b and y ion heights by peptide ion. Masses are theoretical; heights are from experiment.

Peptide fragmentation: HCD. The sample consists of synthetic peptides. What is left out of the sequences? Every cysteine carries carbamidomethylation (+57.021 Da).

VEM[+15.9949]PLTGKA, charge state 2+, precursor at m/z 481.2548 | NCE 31
'218.150' '7' [y2]
'229.118' '50' [b2]
'275.171' '15' [y3]
'293.682' '10' [y6(2+)]
'367.199' '12' [y7(2+)]
'376.154' '13' [b3]
'376.219' '32' [y4]
'431.721' '2' [y8(2+)]
'473.206' '1' [b4]
'489.303' '9' [y5]
'586.356' '100' [y6]
'687.338' '1' [b6]
'733.391' '32' [y7]
'862.434' '14' [y8]

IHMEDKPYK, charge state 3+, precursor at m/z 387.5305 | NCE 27
'147.113' '23' [y1]
'204.118' '19' [y3(2+)]
'251.150' '57' [b2]
'268.166' '8' [y4(2+)]
'310.176' '20' [y2]
'325.679' '19' [y5(2+)]
'382.191' '20' [b3]
'407.229' '67' [y3]
'426.208' '1' [b7(2+)]
'455.721' '34' [y7(2+)]
'507.739' '3' [b8(2+)]
'511.233' '10' [b4]
'524.250' '100' [y8(2+)]
'535.324' '10' [y4]
'626.260' '15' [b5]
'650.351' '14' [y5]
'754.355' '3' [b6]
'779.393' '24' [y6]
'910.434' '13' [y7]

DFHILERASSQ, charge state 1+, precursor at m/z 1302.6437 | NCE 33
'147.076' '4' [y1]
'400.162' '88' [b3]
'513.246' '56' [b4]
'548.279' '34' [y5]
'626.330' '20' [b5]
'677.321' '4' [y6]
'755.372' '19' [b6]
'790.405' '9' [y7]
'903.489' '6' [y8]
'911.473' '23' [b7]
'982.510' '4' [b8]
'1040.548' '7' [y9]
'1156.575' '11' [b10]
'1187.617' '100' [y10]